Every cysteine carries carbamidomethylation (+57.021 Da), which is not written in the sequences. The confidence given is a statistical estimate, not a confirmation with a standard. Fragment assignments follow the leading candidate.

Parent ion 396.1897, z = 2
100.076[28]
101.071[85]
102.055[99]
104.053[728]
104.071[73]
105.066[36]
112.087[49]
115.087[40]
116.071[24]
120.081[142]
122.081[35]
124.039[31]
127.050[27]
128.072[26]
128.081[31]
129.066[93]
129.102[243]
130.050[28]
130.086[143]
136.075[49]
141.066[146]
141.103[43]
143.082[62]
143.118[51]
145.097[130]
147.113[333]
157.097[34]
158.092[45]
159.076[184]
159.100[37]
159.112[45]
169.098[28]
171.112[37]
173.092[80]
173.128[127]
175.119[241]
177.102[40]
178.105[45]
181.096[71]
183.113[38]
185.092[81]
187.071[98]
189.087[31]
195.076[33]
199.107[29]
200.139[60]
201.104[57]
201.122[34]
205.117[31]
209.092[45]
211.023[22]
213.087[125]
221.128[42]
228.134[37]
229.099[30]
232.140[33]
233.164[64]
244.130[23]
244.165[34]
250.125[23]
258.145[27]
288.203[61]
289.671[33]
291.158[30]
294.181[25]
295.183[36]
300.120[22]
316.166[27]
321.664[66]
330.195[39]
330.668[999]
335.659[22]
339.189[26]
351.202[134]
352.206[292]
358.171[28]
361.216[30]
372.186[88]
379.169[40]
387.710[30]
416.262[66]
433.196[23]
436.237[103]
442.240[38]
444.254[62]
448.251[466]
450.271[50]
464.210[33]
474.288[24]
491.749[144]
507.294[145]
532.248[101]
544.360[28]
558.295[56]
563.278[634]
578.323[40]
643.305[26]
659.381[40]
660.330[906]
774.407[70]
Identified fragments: 330.67 (y6++), 660.33 (y6), 104.05 (Imm-M), 563.28 (y5), 448.25 (y4), 175.12 (y1), 213.09 (int(PD)), 185.09 (int(PD-CO)), 321.66 (y6-H2O++), 201.10 (a2), 112.09 (Imm-R-NH3), 158.09 (y1-NH3), 361.22 (y3), 229.10 (b2), 643.31 (y6-NH3), 300.12 (int(PDS))
Suggested sequence: MPDSSVR (0.95)
Mods: none
Molecular formula: C31H54N10O12S
Share of listed intensity explained: 46%
Bonds covered: 5 of 6
Taxon: Marchantia polymorpha
Observed mass: 790.365 Da
Order taken from the database: S5-V6

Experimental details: Sampled organism(s): Marchantia polymorpha. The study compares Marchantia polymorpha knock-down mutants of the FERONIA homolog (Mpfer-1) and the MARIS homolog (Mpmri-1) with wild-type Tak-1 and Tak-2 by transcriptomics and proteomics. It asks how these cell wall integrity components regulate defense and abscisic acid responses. Digest: trypsin. Mass spectrometer Q Exactive Plus, fragmentation HCD.